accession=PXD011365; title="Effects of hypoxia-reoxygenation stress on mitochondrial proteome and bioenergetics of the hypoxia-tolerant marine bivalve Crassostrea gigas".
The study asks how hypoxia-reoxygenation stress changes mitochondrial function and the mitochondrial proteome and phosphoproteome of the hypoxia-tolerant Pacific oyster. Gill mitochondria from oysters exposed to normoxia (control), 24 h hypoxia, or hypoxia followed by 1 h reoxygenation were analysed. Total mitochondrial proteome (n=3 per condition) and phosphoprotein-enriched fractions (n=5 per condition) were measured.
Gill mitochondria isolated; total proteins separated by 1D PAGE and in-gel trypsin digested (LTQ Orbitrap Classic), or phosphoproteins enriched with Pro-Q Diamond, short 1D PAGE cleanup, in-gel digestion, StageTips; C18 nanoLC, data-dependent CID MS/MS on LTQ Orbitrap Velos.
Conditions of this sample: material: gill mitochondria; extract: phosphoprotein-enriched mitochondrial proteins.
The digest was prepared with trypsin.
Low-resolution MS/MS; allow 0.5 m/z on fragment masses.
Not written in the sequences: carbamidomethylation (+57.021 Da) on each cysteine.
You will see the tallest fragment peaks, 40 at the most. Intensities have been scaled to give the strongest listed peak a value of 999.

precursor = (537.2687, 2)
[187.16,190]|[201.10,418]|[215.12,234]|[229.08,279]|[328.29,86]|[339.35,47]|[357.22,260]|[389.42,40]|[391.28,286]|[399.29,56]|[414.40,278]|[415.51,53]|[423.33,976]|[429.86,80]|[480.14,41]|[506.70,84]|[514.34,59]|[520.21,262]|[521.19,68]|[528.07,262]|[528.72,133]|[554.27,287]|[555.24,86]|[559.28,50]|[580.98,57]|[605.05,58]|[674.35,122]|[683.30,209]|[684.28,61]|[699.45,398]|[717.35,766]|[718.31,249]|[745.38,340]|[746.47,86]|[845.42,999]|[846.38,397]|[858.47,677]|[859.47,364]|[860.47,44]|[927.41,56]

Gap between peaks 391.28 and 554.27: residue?
The gap equals 162.99 and corresponds to tyrosine (Y), which has a residue mass of 163.06.

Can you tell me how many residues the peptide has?
Residue count: 8.

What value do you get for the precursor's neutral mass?
Applying (m/z − 1.00728) × 2 yields 1072.523 Da.

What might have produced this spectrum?
DIQYYPFK
ID confidence: 99%
Alternatives: none

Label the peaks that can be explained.
201.10: a2, 229.08: b2, 357.22: b3, 391.28: y3, 423.33: y6++, 520.21: b4, 521.19: b4 13C, 528.07: precursor-H2O++, 554.27: y4, 555.24: y4 13C, 683.30: b5, 684.28: b5 13C, 717.35: y5, 718.31: y5 13C, 845.42: y6, 846.38: y6 13C, 927.41: b7

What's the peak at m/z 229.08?
At m/z 229.08 the ion is b2, which denotes the first 2 residues (DI), charge 1+.

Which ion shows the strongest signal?
Ion: y6. m/z: 845.42. Corresponds to the last 6 residues (QYYPFK), charge 1+.